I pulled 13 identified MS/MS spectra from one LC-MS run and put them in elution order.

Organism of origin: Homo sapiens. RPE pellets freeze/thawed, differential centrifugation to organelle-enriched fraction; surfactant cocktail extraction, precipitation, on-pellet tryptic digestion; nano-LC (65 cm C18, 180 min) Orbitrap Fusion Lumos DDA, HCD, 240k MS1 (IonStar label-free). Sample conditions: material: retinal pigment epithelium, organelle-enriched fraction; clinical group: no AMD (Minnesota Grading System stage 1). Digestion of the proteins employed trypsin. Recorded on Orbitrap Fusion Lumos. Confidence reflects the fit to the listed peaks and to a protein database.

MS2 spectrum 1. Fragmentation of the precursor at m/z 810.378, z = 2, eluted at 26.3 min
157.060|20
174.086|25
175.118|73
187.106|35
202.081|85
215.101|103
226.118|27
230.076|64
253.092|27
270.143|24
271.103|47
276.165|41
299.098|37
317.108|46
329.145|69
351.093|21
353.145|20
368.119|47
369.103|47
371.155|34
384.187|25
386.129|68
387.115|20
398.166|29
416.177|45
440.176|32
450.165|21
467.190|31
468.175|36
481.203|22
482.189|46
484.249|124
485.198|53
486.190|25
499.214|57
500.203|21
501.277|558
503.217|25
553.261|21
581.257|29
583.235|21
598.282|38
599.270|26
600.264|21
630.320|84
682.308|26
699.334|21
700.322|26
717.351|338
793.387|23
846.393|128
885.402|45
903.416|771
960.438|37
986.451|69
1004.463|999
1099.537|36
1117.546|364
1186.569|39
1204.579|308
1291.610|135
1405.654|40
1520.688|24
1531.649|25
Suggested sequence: VDNSSLTGESEPQTR (99%)
Peak annotations: 174.086 [internal NS-CO], 175.118 [y1], 187.106 [a2], 202.081 [internal NS], 215.101 [b2], 226.118 [internal PQ], 230.076 [internal DN], 276.165 [y2], 299.098 [internal DNS-H2O], 317.108 [internal DNS], 329.145 [b3], 398.166 [b4-H2O], 416.177 [b4], 484.249 [y4-NH3], 485.198 [b5-H2O], 501.277 [y4], 598.282 [b6-H2O], 599.270 [b6-NH3], 630.320 [y5], 699.334 [b7-H2O], 846.393 [y7], 885.402 [b9-H2O], 986.451 [y9-H2O], 1004.463 [y9], 1099.537 [y10-H2O], 1117.546 [y10], 1186.569 [y11-H2O], 1204.579 [y11], 1291.610 [y12], 1405.654 [y13], 1520.688 [y14]

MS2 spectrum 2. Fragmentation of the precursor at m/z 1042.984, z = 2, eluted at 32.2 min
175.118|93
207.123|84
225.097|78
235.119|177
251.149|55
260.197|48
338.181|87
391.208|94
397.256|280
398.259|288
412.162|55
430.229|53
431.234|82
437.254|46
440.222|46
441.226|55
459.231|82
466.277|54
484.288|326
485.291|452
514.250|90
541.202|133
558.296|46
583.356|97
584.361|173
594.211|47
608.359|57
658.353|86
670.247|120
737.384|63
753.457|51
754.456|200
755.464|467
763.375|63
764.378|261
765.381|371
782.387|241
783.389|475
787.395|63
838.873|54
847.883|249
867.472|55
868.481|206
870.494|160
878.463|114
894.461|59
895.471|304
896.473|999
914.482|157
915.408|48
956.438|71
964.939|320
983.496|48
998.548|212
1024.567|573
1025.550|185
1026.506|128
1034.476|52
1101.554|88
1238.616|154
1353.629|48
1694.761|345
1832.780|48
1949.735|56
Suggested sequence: GVPHPEDDHSQVEGPESLR (90%)
Peak annotations: 175.118 [y1], 391.208 [b4], 658.353 [y6], 787.395 [y7], 838.873 [y15-H2O++], 847.883 [y15++], 956.438 [y17-NH3++], 964.939 [y17++], 1034.476 [precursor-NH3++], 1101.554 [y10], 1238.616 [y11], 1353.629 [y12], 1694.761 [y15]

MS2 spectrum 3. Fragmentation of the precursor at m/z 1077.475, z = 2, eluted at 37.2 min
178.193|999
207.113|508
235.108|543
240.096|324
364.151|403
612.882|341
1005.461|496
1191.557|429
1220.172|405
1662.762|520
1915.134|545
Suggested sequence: SFEQPSSEASVEDSNQADVK (90%)
Peak annotations: 207.113 [a2], 235.108 [b2], 364.151 [b3], 1005.461 [y9], 1191.557 [y11], 1662.762 [y16]

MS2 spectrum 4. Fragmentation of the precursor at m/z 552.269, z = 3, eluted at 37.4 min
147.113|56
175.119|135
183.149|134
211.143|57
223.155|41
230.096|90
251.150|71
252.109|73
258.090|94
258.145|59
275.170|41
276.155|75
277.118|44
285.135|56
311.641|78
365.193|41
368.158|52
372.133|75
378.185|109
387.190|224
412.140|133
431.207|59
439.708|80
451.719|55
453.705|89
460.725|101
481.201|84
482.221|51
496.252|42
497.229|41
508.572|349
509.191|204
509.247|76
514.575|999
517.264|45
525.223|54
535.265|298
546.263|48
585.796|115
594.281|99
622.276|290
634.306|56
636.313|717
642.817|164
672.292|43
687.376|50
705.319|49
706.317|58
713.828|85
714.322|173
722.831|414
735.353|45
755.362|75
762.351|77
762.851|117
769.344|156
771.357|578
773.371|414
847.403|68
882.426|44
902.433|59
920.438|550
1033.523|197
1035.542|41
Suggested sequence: LPC(cam)NHIFHTSC(cam)LR (99%)
Peak annotations: 175.119 [y1], 183.149 [a2], 211.143 [b2], 223.155 [internal HI-CO], 230.096 [internal PC(cam)-CO], 251.150 [internal HI], 252.109 [internal NH], 258.090 [internal PC(cam)], 285.135 [internal FH], 311.641 [b5++], 365.193 [internal NHI], 372.133 [internal PC(cam)N], 378.185 [y6-H2O++], 387.190 [y6++], 412.140 [internal C(cam)NH], 431.207 [y3-NH3], 451.719 [y7-H2O++], 460.725 [y7++], 482.221 [y11+++], 509.191 [internal PC(cam)NH], 514.575 [y12+++], 517.264 [y8++], 525.223 [internal C(cam)NHI], 535.265 [y4], 546.263 [precursor-H2O+++], 585.796 [y9++], 594.281 [a5], 622.276 [b5], 634.306 [y10-NH3++], 636.313 [y5], 642.817 [y10++], 713.828 [y11-H2O++], 714.322 [y11-NH3++], 722.831 [y11++], 735.353 [b6], 755.362 [y6-H2O], 762.351 [y12-H2O++], 762.851 [y12-NH3++], 769.344 [internal PC(cam)NHIF], 771.357 [y12++], 773.371 [y6], 882.426 [b7], 902.433 [y7-H2O], 920.438 [y7], 1033.523 [y8]

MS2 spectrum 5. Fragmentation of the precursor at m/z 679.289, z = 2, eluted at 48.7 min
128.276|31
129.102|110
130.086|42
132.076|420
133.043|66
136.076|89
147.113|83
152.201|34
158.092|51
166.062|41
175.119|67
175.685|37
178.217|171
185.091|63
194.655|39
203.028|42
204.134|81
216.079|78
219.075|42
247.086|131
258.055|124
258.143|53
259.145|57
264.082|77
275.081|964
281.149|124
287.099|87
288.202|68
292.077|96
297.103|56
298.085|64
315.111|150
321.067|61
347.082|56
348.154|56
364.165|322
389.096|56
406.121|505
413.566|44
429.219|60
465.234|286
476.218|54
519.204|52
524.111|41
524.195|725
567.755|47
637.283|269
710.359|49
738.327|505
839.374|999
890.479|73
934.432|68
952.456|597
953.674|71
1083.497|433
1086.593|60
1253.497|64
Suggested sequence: NC(cam)MLTTIC(cam)C(cam)GK (99%)
Peak annotations: 129.102 [y1-H2O], 130.086 [y1-NH3], 133.043 [immonium C(cam)], 147.113 [y1], 204.134 [y2], 247.086 [a2], 258.055 [b2-NH3], 264.082 [internal C(cam)M-CO], 275.081 [b2], 292.077 [internal C(cam)M], 321.067 [internal C(cam)C(cam)], 364.165 [y3], 389.096 [b3-NH3], 406.121 [b3], 476.218 [internal TTIC(cam)], 519.204 [b4], 524.195 [y4], 637.283 [y5], 738.327 [y6], 839.374 [y7], 952.456 [y8], 1083.497 [y9]

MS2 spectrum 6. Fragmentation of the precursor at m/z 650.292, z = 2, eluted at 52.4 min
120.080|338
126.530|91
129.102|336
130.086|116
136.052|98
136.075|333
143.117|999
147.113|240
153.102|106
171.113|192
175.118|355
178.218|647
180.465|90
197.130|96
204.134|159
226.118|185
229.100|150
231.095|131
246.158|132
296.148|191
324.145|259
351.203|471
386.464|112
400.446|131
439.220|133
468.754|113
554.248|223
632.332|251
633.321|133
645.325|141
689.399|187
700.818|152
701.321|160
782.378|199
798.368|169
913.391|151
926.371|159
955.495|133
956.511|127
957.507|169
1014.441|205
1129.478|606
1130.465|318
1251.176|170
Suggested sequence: AVDTDMIDYEK (99%)
Peak annotations: 129.102 [y1-H2O], 130.086 [y1-NH3], 136.075 [immonium Y], 143.117 [a2], 147.113 [y1], 153.102 [b2-H2O], 171.113 [b2], 439.220 [y3], 554.248 [y4], 798.368 [y6], 913.391 [y7], 1014.441 [y8], 1129.478 [y9]

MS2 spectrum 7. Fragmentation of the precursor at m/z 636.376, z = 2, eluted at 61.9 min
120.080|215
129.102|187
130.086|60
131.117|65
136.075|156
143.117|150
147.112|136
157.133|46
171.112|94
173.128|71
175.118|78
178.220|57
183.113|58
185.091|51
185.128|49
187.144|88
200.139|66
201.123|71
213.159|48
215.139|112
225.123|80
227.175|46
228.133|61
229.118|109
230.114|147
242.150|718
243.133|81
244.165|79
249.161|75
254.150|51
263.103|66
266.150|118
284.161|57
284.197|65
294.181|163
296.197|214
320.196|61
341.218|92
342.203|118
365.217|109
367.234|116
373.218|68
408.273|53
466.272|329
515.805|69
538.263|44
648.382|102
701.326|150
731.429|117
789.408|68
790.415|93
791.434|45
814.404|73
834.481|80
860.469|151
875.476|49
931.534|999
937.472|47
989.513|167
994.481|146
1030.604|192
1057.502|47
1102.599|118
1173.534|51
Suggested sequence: LQVPSVFKPTR (99%)
Peak annotations: 120.080 [immonium F], 175.118 [y1], 185.091 [internal PS], 200.139 [internal QV-CO], 225.123 [b2-NH3], 228.133 [internal QV], 242.150 [b2], 266.150 [internal VPS-H2O], 284.161 [internal VPS], 341.218 [b3], 373.218 [y3], 466.272 [y8++], 515.805 [y9++], 648.382 [y5], 834.481 [y7], 931.534 [y8], 1030.604 [y9]

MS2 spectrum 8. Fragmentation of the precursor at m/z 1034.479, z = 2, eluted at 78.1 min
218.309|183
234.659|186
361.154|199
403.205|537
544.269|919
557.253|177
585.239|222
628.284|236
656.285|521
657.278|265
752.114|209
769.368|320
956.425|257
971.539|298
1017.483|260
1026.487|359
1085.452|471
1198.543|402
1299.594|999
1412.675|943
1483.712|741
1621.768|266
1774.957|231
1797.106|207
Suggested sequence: C(cam)SLSHAITLEFYQDGNGR (90%)
Peak annotations: 361.154 [b3], 403.205 [y4], 557.253 [a5], 585.239 [b5], 628.284 [y6-H2O], 656.285 [b6], 769.368 [b7], 956.425 [y8], 1085.452 [y9], 1198.543 [y10], 1299.594 [y11], 1412.675 [y12], 1483.712 [y13]

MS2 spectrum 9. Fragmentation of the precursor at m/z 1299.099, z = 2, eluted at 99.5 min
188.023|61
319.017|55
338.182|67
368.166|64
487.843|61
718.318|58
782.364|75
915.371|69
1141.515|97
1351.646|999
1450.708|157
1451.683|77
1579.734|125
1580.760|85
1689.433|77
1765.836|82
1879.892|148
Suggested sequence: SATC(cam)AQVNWEVPLSNGTDVTEYR (90%)
Peak annotations: 338.182 [y2], 718.318 [b7], 782.364 [y6], 1141.515 [y10], 1351.646 [y12], 1450.708 [y13], 1579.734 [y14], 1765.836 [y15], 1879.892 [y16]

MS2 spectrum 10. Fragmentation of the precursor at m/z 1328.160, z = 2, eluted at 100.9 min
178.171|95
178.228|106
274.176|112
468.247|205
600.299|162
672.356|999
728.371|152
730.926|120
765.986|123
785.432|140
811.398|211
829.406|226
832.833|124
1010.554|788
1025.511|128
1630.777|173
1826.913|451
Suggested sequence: TPTSVNQTPVETNEFPQLPEGLEK (90%)
Peak annotations: 468.247 [b5-H2O], 600.299 [b6], 672.356 [y6], 728.371 [b7], 785.432 [y7], 811.398 [b8-H2O], 829.406 [b8], 1010.554 [y9], 1025.511 [b10], 1630.777 [y14], 1826.913 [y16]

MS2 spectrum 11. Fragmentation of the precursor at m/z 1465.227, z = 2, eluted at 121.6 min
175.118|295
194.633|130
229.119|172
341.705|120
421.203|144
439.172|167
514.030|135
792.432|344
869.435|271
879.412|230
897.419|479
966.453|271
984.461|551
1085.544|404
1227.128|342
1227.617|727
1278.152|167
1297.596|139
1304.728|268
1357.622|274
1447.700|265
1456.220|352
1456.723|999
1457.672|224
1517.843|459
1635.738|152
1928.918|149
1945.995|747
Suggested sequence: EVFTPWHSPSEDNVATNLIYQQVVR (90%)
Peak annotations: 175.118 [y1], 229.119 [b2], 792.432 [y6], 869.435 [a7], 879.412 [b7-H2O], 897.419 [b7], 966.453 [b8-H2O], 984.461 [b8], 1085.544 [y19++], 1227.128 [y21++], 1297.596 [b11], 1304.728 [y11], 1456.220 [precursor-H2O++], 1456.723 [precursor-NH3++], 1517.843 [y13], 1945.995 [y17]

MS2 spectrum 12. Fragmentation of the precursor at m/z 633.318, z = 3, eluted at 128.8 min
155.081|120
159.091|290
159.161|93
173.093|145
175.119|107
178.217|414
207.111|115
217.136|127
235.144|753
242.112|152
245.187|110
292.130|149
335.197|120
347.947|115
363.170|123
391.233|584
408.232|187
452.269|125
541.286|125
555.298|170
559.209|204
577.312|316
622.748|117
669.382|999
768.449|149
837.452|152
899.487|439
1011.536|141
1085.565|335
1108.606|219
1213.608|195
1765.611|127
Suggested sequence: YVTSAYQWMVPFLHR (90%)
Peak annotations: 159.091 [immonium W], 175.119 [y1], 235.144 [a2], 292.130 [internal YQ], 335.197 [y5++], 408.232 [y3-NH3], 555.298 [y4-NH3], 669.382 [y5], 768.449 [y6], 899.487 [y7], 1085.565 [y8], 1213.608 [y9]

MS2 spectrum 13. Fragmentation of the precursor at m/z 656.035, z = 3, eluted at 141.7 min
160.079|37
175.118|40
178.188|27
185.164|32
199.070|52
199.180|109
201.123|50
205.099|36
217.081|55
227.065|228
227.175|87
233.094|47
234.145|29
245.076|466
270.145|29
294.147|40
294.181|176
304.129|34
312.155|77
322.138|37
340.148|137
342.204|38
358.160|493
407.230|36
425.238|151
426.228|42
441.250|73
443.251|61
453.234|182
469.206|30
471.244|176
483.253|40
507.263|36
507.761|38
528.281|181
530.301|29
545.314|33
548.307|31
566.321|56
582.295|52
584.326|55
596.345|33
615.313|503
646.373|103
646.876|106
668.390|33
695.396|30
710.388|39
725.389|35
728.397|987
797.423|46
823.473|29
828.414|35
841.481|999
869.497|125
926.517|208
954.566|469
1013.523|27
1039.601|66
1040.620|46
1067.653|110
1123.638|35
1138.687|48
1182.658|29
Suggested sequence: MTPSNIAIVLGPNLLWAR (90%)
Peak annotations: 175.118 [y1], 205.099 [a2], 233.094 [b2], 545.314 [y4], 828.414 [b8], 869.497 [y7], 926.517 [y8], 1039.601 [y9]